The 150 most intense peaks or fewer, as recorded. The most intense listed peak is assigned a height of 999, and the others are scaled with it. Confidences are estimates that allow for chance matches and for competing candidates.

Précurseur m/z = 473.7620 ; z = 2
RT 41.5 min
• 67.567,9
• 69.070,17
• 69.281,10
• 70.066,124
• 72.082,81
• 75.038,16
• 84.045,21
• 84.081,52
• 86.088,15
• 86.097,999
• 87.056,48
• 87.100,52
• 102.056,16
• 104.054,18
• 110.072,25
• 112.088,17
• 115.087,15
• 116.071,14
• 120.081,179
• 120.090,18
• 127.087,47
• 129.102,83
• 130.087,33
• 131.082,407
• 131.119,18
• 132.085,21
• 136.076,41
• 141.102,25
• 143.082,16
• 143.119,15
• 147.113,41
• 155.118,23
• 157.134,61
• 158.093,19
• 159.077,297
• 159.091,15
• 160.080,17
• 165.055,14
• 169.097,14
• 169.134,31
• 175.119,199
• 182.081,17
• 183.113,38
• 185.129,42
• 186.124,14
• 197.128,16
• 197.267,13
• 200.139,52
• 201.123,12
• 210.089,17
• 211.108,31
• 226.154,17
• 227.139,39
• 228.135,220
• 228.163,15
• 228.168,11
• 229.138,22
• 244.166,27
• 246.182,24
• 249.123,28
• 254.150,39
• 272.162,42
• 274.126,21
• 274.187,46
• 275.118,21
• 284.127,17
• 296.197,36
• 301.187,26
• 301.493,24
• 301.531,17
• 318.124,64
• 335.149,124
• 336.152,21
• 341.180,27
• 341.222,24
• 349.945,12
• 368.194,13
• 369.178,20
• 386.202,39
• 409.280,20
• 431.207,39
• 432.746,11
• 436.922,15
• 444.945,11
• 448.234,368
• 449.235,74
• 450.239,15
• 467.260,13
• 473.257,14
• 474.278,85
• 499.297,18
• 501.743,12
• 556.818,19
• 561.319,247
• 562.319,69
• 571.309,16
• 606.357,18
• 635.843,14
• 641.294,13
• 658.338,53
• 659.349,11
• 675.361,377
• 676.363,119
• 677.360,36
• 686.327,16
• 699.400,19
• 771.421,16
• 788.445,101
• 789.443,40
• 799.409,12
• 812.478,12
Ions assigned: 175.119 y1; 335.149 y2; 448.234 y3; 561.319 y4; 675.361 y5; 788.445 y6; 159.077 b2; 272.162 b3; 386.202 b4; 158.093 y1-NH3; 318.124 y2-NH3; 431.207 y3-NH3; 658.338 y5-NH3; 771.421 y6-NH3; 254.150 b3-H2O; 368.194 b4-H2O; 369.178 b4-NH3; 131.082 a2; 244.166 a3; 157.134 internal-AL-CO; 185.129 internal-AL; 200.139 internal-LN-CO; 228.135 internal-LN; 86.097 L/I immonium; 87.056 N immonium; 112.088 R-NH3 immonium; 87.100 L/I immonium isotope; 132.085 a2 isotope; 160.080 b2 isotope; 229.138 internal-LN isotope; 336.152 y2 isotope; 449.235 y3 isotope; 450.239 y3 2nd isotope; 562.319 y4 isotope; 676.363 y5 isotope; 789.443 y6 isotope
First choice: SALNILC[+57.0215]R
Posterior probability: 90%
Other contenders: SALNLLC[+57.0215]R (confidence 5%)
The I/L forms fit the peaks equally well.
Mods: carbamidomethylation on C7; Monoisotopic mass: 945.5066 Da; Mass error: +3.0 ppm; Matched intensity: 69%; Bond coverage: 6 of 7; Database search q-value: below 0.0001; Precursor neutral mass: 945.509 Da; Order taken from the database: S1-A2

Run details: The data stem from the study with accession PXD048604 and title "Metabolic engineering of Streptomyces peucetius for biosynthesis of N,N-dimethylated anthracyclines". The sample analysed here came from Streptomyces peucetius subsp. caesius. The protease here was trypsin. Tandem mass spectra were obtained on Q Exactive HF by means of HCD fragmentation.